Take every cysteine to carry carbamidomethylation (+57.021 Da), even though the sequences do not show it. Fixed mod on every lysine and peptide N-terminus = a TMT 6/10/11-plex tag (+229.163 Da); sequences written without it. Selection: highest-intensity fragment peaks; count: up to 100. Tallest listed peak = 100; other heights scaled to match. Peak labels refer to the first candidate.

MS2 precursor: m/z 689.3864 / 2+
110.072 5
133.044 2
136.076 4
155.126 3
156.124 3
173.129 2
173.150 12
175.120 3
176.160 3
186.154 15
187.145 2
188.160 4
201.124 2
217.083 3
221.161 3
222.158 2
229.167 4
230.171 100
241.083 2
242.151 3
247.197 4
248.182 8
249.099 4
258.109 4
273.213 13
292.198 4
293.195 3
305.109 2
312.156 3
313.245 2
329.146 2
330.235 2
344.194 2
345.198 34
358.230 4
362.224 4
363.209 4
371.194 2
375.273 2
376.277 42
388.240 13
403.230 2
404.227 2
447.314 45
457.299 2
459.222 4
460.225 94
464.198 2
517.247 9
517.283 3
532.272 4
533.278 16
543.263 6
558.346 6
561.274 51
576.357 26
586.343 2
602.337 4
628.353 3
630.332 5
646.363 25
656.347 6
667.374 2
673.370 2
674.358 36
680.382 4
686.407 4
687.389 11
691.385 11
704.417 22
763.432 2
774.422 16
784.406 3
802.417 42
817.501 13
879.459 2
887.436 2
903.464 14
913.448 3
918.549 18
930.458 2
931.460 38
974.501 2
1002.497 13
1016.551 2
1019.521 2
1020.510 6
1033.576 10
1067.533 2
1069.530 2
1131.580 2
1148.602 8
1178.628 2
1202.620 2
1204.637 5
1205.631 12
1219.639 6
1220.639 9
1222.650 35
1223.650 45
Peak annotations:
* 376.277 = y1
* 447.314 = y2
* 576.357 = y3
* 704.417 = y4
* 817.501 = y5
* 918.549 = y6
* 1033.576 = y7
* 345.198 = b1
* 460.225 = b2
* 561.274 = b3
* 674.358 = b4
* 802.417 = b5
* 931.460 = b6
* 1002.497 = b7
* 558.346 = y3-H2O
* 686.407 = y4-H2O
* 687.389 = y4-NH3
* 1016.551 = y7-NH3
* 543.263 = b3-H2O
* 656.347 = b4-H2O
* 784.406 = b5-H2O
* 913.448 = b6-H2O
* 533.278 = a3
* 646.363 = a4
* 774.422 = a5
* 903.464 = a6
* 974.501 = a7
* 680.382 = parent-H2O++
* 217.083 = internal-DT
* 242.151 = internal-LQ
* 258.109 = internal-QE
* 329.146 = internal-QEA
* 371.194 = internal-LQE
* 230.171 = cleaved tag
Proposed peptide: N[Deamidated]DTLQEAK, probability 0.99
Theoretical neutral mass: 1376.7553 Da
Mass error: +2.1 ppm
Share of listed intensity explained: 68%
Bond coverage: 7 of 7
From protein: Golgi apparatus protein 1 (Glg1, Q61543)
Organism: Mus musculus
Precursor neutral mass: 1376.758 Da
Order not shown by the fragments: none

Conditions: The sample analysed here came from Mus musculus. Sample details: strain: C57BL/6J; material: pancreatic islets.